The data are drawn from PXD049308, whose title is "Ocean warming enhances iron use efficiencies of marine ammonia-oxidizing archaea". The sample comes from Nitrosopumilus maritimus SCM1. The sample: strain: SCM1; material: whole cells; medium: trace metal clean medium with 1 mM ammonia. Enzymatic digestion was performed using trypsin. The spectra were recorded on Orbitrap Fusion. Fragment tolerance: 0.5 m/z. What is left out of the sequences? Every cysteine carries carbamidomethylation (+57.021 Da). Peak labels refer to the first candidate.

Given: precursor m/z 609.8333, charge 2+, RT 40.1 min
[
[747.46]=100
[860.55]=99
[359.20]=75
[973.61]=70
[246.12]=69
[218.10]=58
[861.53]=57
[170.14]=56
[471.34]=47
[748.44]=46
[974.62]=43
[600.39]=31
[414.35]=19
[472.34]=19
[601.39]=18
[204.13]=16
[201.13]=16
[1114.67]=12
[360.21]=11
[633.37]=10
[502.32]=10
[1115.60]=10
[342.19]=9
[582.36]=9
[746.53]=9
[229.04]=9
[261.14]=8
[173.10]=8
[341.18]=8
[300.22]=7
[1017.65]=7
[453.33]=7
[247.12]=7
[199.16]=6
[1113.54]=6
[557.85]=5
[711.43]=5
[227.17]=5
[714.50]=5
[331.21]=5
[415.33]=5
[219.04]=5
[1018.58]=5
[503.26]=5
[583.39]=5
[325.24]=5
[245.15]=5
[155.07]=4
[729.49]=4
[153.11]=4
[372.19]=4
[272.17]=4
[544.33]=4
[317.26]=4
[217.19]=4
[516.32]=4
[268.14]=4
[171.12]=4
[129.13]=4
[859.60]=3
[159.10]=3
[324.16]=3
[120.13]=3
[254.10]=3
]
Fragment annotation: 204.13 (y2+) | 317.26 (y3+) | 414.35 (y4+) | 471.34 (y5+) | 600.39 (y6+) | 747.46 (y7+) | 860.55 (y8+) | 973.61 (y9+) | 246.12 (b2+) | 359.20 (b3+) | 472.34 (b4+) | 129.13 (y1-H2O+) | 300.22 (y3-NH3+) | 453.33 (y5-H2O+) | 582.36 (y6-H2O+) | 729.49 (y7-H2O+) | 229.04 (b2-NH3+) | 341.18 (b3-H2O+) | 342.19 (b3-NH3+) | 218.10 (a2+) | 331.21 (a3+) | 120.13 (F immonium) | 360.21 (b3+ iso1) | 415.33 (y4+ iso1) | 861.53 (y8+ iso1) | 974.62 (y9+ iso1)
What it could be:
1. NMLLFEGPLGK: 99%
Elemental formula: C56H91N13O15S | Calculated mass: 1217.6478 Da | Precursor mass error: +3.5 ppm | Share of listed intensity explained: 71% | Backbone bonds with an ion: 8 of 10 | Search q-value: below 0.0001 | Measured neutral mass: 1217.652 Da | Order not shown by the fragments: N1-M2, G10-K11